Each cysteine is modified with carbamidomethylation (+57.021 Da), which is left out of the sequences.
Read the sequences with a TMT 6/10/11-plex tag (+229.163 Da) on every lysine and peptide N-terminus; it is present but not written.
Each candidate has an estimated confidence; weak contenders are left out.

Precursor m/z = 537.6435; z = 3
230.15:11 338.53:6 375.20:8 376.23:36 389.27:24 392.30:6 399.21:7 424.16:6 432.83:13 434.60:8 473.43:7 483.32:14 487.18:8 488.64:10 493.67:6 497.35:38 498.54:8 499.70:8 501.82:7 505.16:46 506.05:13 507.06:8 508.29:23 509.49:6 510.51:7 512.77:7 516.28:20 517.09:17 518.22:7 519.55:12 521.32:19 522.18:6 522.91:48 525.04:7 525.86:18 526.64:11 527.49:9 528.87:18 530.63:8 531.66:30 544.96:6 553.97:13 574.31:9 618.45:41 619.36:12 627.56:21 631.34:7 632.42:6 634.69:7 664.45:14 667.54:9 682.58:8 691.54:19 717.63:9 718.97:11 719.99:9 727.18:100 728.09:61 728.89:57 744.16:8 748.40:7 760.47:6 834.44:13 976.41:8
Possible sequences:
- YRVESELEK 99%
Modified residues: only the fixed ones; Cleavages seen: 5 of 8; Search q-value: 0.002; From protein: IQ motif and SEC7 domain-containing protein 2 (Iqsec2, Q5DU25); Taxon: Mus musculus; Neutral mass: 1609.909 Da
Peak annotations: 376.23 y1, 505.16 y2, 834.44 y5, 389.27 b4^2, 432.83 b5^2, 497.35 b6^2, 553.97 b7^2, 487.18 y2-H2O, 522.91 y7-H2O^2, 631.34 b3-NH3, 521.32 a2, 618.45 y3 or b8^2, 506.05 y2 iso1

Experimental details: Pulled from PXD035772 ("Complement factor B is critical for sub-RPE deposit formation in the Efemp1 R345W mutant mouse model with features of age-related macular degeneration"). The biological source of the sample is Mus musculus. For digestion, trypsin was used. Note that the data were acquired on Orbitrap Fusion Lumos with CID fragmentation. Fragments were measured at unit resolution, so match them within 0.5 m/z.